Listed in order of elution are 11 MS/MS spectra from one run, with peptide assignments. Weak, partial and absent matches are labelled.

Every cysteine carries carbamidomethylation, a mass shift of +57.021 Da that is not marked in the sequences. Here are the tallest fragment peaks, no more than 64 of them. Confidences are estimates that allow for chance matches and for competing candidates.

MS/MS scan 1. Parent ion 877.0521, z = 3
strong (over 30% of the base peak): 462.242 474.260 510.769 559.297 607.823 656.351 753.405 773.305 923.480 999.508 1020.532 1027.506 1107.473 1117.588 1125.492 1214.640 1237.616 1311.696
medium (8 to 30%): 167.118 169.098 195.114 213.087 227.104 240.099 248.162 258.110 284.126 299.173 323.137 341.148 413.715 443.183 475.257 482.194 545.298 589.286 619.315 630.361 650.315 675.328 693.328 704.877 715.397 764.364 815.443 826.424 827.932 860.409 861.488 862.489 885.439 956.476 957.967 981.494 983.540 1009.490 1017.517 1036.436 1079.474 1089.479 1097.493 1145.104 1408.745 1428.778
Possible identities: {"ETQQEPGEES[Phospho]PVPSEEHLAPETK as its M+1 isotope": "tentative, 60%"}
Fragment matches:
mz,ion
213.087,b2-H2O
248.162,y2
341.148,b3-H2O
474.260,y4
545.298,y5
619.315,y11++
957.967,y18-H3PO4++
1237.616,y11

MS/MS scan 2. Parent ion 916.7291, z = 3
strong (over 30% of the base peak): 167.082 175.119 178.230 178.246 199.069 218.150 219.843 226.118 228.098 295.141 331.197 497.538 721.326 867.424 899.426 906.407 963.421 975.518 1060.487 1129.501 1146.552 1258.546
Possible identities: {"QSPQSASLTFGEGTES[Phospho]PGGQSCQQAK as its M+1 isotope": "good, 85%"}
PTMs: phosphorylation on S16
Chemical formula: C108H172N33O47PS
Matched intensity: 51%
Backbone bonds with an ion: 5 of 25
Protein: FERM, ARHGEF and pleckstrin domain-containing protein 1 (Farp1, F8VPU2)
Fragment matches:
mz,ion
199.069,b2-NH3
218.150,y2
226.118,internal PQ
295.141,b3-H2O
721.326,y6
906.407,y8
963.421,y9
1060.487,y10
1129.501,y11-H3PO4
1258.546,y12-H3PO4

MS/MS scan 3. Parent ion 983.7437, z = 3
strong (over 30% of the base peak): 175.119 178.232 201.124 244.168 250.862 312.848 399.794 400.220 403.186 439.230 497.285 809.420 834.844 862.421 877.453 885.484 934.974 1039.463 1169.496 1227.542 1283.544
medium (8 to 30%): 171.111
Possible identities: {"VAQTPDSSDGGLS[Phospho]PSGEDEDDEQLTYR as its M+1 isotope": "tentative, 55%", "VAQTPDS[Phospho]SDGGLSPSGEDEDDEQLTYR as its M+1 isotope": "speculative, 10%", "VAQTPDSS[Phospho]DGGLSPSGEDEDDEQLTYR as its M+1 isotope": "speculative, 10%", "VAQTPDSSDGGLSPS[Phospho]GEDEDDEQLTYR as its M+1 isotope": "speculative, 10%"}
These differ only in where the modification sits.
Protein: F-box only protein 10 (Fbxo10, Q7TQF2)
Fragment matches, assuming the first:
mz,ion
171.111,b2
175.119,y1
400.220,b4
439.230,y3
809.420,y6
1039.463,y8
1283.544,y10

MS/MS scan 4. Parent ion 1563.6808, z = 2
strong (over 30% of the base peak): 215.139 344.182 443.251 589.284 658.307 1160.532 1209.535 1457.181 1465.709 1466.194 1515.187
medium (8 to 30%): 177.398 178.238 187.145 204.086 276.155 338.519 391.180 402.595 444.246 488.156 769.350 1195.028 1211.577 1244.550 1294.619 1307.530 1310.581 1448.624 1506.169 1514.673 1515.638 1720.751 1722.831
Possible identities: {"TLEVVSPSQS[Phospho]VTGSAGHTPYYQS[Phospho]PTDEK as its M+1 isotope": "speculative, 20%", "TLEVVSPS[Phospho]QSVTGSAGHTPYYQS[Phospho]PTDEK as its M+1 isotope": "speculative, 20%", "TLEVVSPSQSVTGS[Phospho]AGHTPYYQS[Phospho]PTDEK as its M+1 isotope": "speculative, 20%", "TLEVVS[Phospho]PSQSVTGSAGHTPYYQS[Phospho]PTDEK as its M+1 isotope": "speculative, 15%"}
These differ only in where the modification sits.
Fragment matches, assuming the first:
mz,ion
187.145,a2
215.139,b2
276.155,y2
344.182,b3
391.180,y3
443.251,b4
589.284,y5
658.307,y6-H3PO4
1209.535,y10-H3PO4
1307.530,y10
1310.581,y11-H3PO4

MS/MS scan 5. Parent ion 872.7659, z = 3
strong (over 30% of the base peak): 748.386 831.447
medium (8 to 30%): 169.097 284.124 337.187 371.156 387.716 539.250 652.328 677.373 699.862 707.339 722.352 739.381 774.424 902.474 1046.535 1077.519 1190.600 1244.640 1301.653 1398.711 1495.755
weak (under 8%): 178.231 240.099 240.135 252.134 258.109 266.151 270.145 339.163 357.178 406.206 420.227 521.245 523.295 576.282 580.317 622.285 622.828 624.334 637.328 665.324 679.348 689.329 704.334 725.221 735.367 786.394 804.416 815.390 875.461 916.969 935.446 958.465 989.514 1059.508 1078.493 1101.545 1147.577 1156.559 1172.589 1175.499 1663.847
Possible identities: {"AQ[Deamidated]PQS[Phospho]LAQLLSPSPQSQLGICGVR": "speculative, 15%", "AQPQ[Deamidated]S[Phospho]LAQLLSPSPQSQLGICGVR": "speculative, 10%", "AQPQSLAQLLS[Phospho]PSPQSQLGICGVR as its M+1 isotope": "speculative, 5%"}
Fragment matches, assuming the first:
mz,ion
270.145,a3
387.716,y7++
699.862,y13++
774.424,y7
902.474,y8
989.514,y9
1301.653,y12
1398.711,y13

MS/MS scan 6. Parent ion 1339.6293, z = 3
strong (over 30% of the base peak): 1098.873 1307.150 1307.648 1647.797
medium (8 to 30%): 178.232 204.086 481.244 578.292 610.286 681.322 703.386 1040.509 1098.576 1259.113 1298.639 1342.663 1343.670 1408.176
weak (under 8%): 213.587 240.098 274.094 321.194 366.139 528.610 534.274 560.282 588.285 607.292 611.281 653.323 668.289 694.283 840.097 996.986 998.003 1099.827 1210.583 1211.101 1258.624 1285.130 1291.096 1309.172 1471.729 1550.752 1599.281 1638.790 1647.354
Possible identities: {"EQTS[Phospho]PVPPSAQEAPPPLESPRPPGPPATSGCDLAGTWR as its M+2 isotope": "tentative, 40%", "EQTSPVPPS[Phospho]AQEAPPPLESPRPPGPPATSGCDLAGTWR as its M+2 isotope": "speculative, 10%", "EQT[Phospho]SPVPPSAQEAPPPLESPRPPGPPATSGCDLAGTWR as its M+2 isotope": "speculative, 5%", "EQTSPVPPS[Phospho]AQ[Deamidated]EAPPPLESPRPPGPPATSGCDLAGTWR as its M+1 isotope": "speculative, 5%"}
Fragment matches, assuming the first:
mz,ion
240.098,b2-H2O
703.386,y6
996.986,y19++
1040.509,y20++
1258.624,y24++
1298.639,y25-NH3++
1307.150,y25++
1307.648,y25++ iso1
1342.663,y26++
1638.790,y32-NH3++

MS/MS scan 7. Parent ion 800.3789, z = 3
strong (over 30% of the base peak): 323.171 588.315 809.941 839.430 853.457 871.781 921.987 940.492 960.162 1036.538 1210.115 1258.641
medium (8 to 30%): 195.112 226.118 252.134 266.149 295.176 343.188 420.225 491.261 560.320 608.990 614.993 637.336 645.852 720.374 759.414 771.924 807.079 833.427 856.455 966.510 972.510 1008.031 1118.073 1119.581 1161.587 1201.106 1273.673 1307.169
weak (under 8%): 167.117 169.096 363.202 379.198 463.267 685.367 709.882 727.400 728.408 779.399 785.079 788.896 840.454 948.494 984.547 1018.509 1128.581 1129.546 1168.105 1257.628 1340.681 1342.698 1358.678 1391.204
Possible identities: {"QHSY[Phospho]DTFVDLQKEEAALAPR as its M+1 isotope": "tentative, 55%"}
Fragment matches:
mz,ion
420.225,y8-NH3++
727.400,y7
728.408,y7 iso1
839.430,y8-NH3
856.455,y8
984.547,y9

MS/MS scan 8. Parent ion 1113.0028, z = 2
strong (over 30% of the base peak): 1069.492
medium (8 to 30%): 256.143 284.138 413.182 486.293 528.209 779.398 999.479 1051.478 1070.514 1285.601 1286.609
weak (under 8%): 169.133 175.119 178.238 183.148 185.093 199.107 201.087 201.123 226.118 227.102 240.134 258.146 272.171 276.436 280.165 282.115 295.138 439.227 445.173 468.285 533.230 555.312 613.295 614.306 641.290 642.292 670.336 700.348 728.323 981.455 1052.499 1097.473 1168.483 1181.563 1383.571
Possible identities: {"LSPWEDLSQAPTMDS[Phospho]PLEK as its M+1 isotope": "firm, 99%"}
PTMs: phosphorylation on S15
Chemical formula: C94H147N22O36PS
Matched intensity: 39%
Backbone bonds with an ion: 7 of 18
Protein: Phospholipid phosphatase-related protein type 2 (Plppr2, Q8VCY8)
Fragment matches:
mz,ion
201.123,b2
258.146,y2-H2O
280.165,b3-H2O
413.182,internal PWE
445.173,internal PTMD
468.285,y4-H2O
486.293,y4
528.209,internal PWED
555.312,y5-H3PO4
613.295,b5
641.290,internal PWEDL
642.292,internal PWEDL iso1
670.336,y6-H3PO4
728.323,b6
999.479,y9-H3PO4
1070.514,y10-H3PO4
1097.473,y9
1168.483,y10
1285.601,y12-H3PO4
1286.609,y12-H3PO4 iso1
1383.571,y12

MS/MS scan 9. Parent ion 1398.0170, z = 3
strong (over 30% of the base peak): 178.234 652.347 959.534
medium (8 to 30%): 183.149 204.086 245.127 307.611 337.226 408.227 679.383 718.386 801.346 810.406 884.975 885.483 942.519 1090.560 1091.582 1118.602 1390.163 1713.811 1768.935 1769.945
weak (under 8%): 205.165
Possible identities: {"SQQQKPEEEAVSSSQS[Phospho]PTATEIPGPLGSGLMPPLPFFNK as its M+1 isotope": "speculative, 25%", "SQQQKPEEEAVS[Phospho]SSQSPTATEIPGPLGSGLMPPLPFFNK as its M+1 isotope": "speculative, 5%", "S[Phospho]QQQKPEEEAVSSSQSPTATEIPGPLGSGLMPPLPFFNK as its M+1 isotope": "speculative, 5%", "SQQQKPEEEAVSS[Phospho]SQSPTATEIPGPLGSGLMPPLPFFNK as its M+1 isotope": "speculative, 5%"}
These differ only in where the modification sits.
Fragment matches, assuming the first:
mz,ion
245.127,internal PF
408.227,y3
652.347,y5
884.975,y17++
885.483,y17++ iso1
942.519,y8-NH3
959.534,y8
1090.560,y9
1713.811,b33++
1768.935,y17
1769.945,y17 iso1

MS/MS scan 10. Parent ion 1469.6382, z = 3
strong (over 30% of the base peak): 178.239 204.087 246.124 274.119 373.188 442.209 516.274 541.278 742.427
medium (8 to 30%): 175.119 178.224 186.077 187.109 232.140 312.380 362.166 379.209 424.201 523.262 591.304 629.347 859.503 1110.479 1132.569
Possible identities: {"SWVSVVAFDPYTTSVEES[Phospho]DPMEFSGSDEDFQDLLHFGR as its M+1 isotope": "speculative, 15%", "SWVSVVAFDPYTTSVEESDPMEFSGS[Phospho]DEDFQDLLHFGR as its M+1 isotope": "speculative, 10%", "SWVSVVAFDPYTTS[Phospho]VEESDPMEFSGSDEDFQDLLHFGR as its M+1 isotope": "speculative, 10%", "SWVSVVAFDPYTTSVEESDPMEFS[Phospho]GSDEDFQDLLHFGR as its M+1 isotope": "speculative, 10%"}
These differ only in where the modification sits.
Fragment matches, assuming the first:
mz,ion
175.119,y1
187.109,internal VS
232.140,y2
246.124,a2
274.119,b2
373.188,b3
379.209,y3
442.209,b4-H2O
516.274,y4
541.278,b5-H2O
629.347,y5
742.427,y6
1132.569,y9

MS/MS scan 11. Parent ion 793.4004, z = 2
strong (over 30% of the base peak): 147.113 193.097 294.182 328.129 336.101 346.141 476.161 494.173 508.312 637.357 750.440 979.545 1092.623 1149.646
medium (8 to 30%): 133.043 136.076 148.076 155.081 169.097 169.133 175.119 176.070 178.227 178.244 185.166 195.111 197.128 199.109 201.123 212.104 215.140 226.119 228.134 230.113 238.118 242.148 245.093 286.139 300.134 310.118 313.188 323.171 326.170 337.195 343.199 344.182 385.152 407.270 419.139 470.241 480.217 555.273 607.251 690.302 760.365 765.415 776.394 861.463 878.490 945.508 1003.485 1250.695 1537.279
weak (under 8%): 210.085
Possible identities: {"[Formyl]-FCTGLTQIETLFK": "good, 90%"}
PTMs: formylation on the N-terminus
Chemical formula: C72H112N16O22S
Matched intensity: 63%
Backbone bonds with an ion: 12 of 12
Protein: Creatine kinase B-type (Ckb, Q04447)
Fragment matches:
mz,ion
133.043,imm(C(cam))
147.113,y1
148.076,a1
176.070,b1
197.128,internal LT-H2O
212.104,internal TQ-H2O
215.140,internal LT
230.113,internal TQ
242.148,internal QI
294.182,y2
326.170,internal IET-H2O
336.101,b2
343.199,internal LTQ
344.182,internal IET
407.270,y3
419.139,b3-H2O
476.161,b4-H2O
494.173,b4
508.312,y4
607.251,b5
637.357,y5
690.302,b6-H2O
750.440,y6
861.463,y7-NH3
878.490,y7
979.545,y8
1092.623,y9
1149.646,y10
1250.695,y11

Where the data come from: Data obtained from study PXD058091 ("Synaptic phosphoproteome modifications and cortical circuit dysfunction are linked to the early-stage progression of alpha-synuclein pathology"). Material from Mus musculus was analysed. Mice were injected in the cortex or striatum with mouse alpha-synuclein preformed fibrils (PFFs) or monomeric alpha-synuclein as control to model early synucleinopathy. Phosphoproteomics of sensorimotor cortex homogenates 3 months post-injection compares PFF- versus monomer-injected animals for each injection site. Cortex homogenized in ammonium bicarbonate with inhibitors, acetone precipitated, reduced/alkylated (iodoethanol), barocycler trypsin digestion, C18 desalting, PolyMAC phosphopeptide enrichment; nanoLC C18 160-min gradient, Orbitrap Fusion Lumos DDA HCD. Recorded for this sample: strain: C57; material: sensorimotor cortex homogenate; treatment: monomeric alpha-synuclein (control); time: 3 months post-injection; extract: phosphopeptide enrichment (PolyMAC). Digestion of the proteins employed trypsin. Which instrument and fragmentation? Orbitrap Fusion Lumos and HCD.